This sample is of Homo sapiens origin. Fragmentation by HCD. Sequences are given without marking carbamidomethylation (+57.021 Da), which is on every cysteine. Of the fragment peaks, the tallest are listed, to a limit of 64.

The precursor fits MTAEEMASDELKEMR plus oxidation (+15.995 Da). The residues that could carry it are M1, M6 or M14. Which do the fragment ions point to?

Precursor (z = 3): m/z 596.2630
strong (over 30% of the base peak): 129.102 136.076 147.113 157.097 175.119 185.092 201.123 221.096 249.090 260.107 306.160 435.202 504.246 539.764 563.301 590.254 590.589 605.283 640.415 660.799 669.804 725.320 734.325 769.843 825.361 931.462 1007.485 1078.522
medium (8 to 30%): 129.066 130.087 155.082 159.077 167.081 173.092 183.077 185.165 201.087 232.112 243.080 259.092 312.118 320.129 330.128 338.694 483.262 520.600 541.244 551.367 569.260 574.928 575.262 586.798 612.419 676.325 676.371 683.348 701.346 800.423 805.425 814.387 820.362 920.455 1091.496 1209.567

The evidence from b2 at 249.090, y10++ at 605.283 and y13++ at 769.843 fits M1 and not M6. Placement on M1 fits b2 at 249.090, y10++ at 605.283 and y13++ at 769.843; placement on M14 does not. The modification is assigned to M1: M(+15.99)TAEEMASDELKEMR.

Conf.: confident
Interpreted peaks: y13++ (769.843); b2 (249.090); y10++ (605.283); y11++ (669.804); y12++ (734.325); y8 (1007.485); y9++ (539.764); y2 (306.160); y9 (1078.522); precursor-NH3+++ (590.589); a2 (221.096); y11-H2O++ (660.799); y1 (175.119); y3 (435.202); precursor-H2O+++ (590.254); y12-H2O++ (725.320); y8++ (504.246); y4 (563.301); b2-CH4SO (185.092); TA-H2O internal (155.082); y7 (920.455); AE internal (201.087); y6 (805.425); y14++ (820.362); precursor-CH4SO+++ iso1 (575.262); y10 (1209.567); TA internal (173.092); AEE internal (330.128); AE-H2O internal (183.077); y5 (676.371); b3 (320.129); EE internal (259.092); AS internal (159.077); precursor-CH4SO+++ (574.928); AEE-H2O internal (312.118); y5++ (338.694)